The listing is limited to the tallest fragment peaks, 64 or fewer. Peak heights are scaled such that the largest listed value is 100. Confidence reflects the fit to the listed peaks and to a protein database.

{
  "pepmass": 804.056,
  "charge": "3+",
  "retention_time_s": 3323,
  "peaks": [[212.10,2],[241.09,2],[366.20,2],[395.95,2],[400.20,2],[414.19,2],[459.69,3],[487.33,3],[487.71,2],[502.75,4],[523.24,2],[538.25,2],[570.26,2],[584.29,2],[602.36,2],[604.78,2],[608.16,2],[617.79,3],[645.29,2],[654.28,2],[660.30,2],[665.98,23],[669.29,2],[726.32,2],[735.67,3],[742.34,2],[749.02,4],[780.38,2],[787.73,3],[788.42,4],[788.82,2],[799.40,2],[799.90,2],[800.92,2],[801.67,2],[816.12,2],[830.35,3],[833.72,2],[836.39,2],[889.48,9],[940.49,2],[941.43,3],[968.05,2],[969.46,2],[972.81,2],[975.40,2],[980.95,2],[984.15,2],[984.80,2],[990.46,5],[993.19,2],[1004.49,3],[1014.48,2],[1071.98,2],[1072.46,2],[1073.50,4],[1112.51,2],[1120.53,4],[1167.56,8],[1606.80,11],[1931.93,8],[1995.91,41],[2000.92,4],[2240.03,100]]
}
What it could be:
  AVPFPNNEQM[Oxidation]VYDTGEDLKAR, 0.99
Formula: C104H160N28O36S | Theoretical neutral mass: 2409.1271 Da | Explained intensity: 57% | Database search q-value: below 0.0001 | Observed mass: 2409.146 Da | Residues whose order the peaks leave open: A1-V2, P5-V11, L18-R21
Identified fragments: 2240.03 y19, 1995.91 y17, 889.48 y8, 1167.56 y10, 502.75 y9++, 1120.53 y19++, 788.42 y7, 1004.49 y9, 487.33 y4, 941.43 y16-NH3++, 602.36 y5, 366.20 y6++, 570.26 PFPNN internal, 1071.98 y18++, 584.29 y10++, 212.10 PN internal

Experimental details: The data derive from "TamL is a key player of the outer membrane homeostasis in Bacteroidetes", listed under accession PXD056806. The sample material stems from Flavobacterium johnsoniae. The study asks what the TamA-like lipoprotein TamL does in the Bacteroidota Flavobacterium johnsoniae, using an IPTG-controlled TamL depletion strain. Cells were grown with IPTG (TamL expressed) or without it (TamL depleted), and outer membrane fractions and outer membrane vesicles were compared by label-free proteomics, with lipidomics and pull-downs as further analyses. Recorded for this sample: medium: CYE medium. The protease here was trypsin. Run on timsTOF Pro.